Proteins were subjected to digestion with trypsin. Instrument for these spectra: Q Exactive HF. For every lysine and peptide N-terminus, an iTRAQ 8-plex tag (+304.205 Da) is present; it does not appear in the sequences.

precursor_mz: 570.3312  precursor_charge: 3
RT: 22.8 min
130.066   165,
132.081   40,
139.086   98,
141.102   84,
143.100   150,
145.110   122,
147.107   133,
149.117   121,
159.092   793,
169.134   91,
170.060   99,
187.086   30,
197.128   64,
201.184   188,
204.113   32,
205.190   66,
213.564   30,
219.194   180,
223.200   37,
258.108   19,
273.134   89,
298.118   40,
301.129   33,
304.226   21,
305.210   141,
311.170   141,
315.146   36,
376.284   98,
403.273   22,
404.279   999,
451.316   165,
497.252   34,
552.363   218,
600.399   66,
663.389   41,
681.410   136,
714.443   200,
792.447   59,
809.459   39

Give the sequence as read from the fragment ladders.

With a charge of 3+, the precursor at m/z 570.3312 amounts to 1707.972 Da as a neutral molecule.

Reading the y ions from the C-terminus, with water plus a proton (19.018) as the start:
y1 451.316: +432.298 = K(+304.21)
y2 552.363: +101.047 = T
y3 681.410: +129.047 = E
y4 809.459: +128.049 = Q
The last y ion falls 899.52 short of MH+, which corresponds to residues left unassigned

The b ladder begins at 1.007 (a proton) and is read from the N-terminus:
b1 404.279: +403.272 = V with the terminal +304.21
b3 600.399: +196.120 = a gap, perhaps P + V
b4 714.443: +114.044 = N

b 714.443 plus y 809.459 differs from the neutral mass plus two protons by 186.08 = W

From these steps alone: V{196.120}NWQETK.

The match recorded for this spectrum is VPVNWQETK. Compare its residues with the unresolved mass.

PV weighs 196.121, for the gap of 196.120.
Calculated mass 1707.977 Da; observed 1707.972 Da.

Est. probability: 99%
Labelled peaks:
159.09  immonium W
169.13  int(PV-CO)
197.13  int(PV)
258.11  int(QE)
273.13  int(NW-CO)
301.13  int(NW)
305.21  cleaved tag
311.17  int(PVN)
315.15  int(WQ)
376.28  a1
404.28  b1
451.32  y1
497.25  int(PVNW)
552.36  y2
600.40  b3
663.39  y3-H2O
681.41  y3
714.44  b4
809.46  y4